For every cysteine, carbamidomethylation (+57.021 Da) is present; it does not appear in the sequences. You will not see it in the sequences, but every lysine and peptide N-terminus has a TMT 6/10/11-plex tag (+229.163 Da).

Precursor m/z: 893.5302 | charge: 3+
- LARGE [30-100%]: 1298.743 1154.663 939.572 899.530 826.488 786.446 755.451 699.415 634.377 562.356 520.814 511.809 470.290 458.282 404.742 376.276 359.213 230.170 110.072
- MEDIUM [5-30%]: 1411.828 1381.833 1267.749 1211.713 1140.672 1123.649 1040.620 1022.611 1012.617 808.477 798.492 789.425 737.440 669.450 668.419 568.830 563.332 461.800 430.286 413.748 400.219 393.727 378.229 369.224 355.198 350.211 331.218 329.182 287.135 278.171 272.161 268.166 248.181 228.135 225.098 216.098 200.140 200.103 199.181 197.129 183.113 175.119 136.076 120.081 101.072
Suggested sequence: EVPLSALTNILSAQLISHWK
Certainty: 99%
Runners-up: nothing close
Mods: only the fixed ones | Calculated mass: 2677.5573 Da | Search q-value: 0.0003 | Neutral mass: 2677.569 Da
Explained peaks: y2 = 562.36; b6 = 826.49; y4 = 786.45; b2 = 458.28; y1 = 376.28; b1 = 359.21; whole tag = 230.17; imm H = 110.07; y5 = 899.53; b9 = 1154.66; y3 = 699.42; y9 = 1298.74; b5 = 755.45; b7 = 939.57; b4 = 668.42; b5-18 = 737.44; y6 = 1012.62; b8 = 1040.62; imm Q = 101.07; y10 = 1411.83; y3^2 = 350.21; internal TN = 216.10; internal LTN = 329.18; b10 = 1267.75; y8 = 1211.71; internal SH = 225.10; b6-18 = 808.48; internal ALTN = 400.22; a2 = 430.29; y7 = 1140.67; internal SAQ = 287.14; y4^2 = 393.73; b8-18 = 1022.61; internal VP = 197.13; a1 = 331.22; internal AQ = 200.10; internal NI-28 = 200.14; internal NI = 228.14; y7-17 = 1123.65; internal LSA = 272.16; a6 = 798.49

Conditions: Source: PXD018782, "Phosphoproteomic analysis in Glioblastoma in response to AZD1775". The material is from Homo sapiens. Peptides were generated by digestion with trypsin. Spectra were acquired by HCD fragmentation.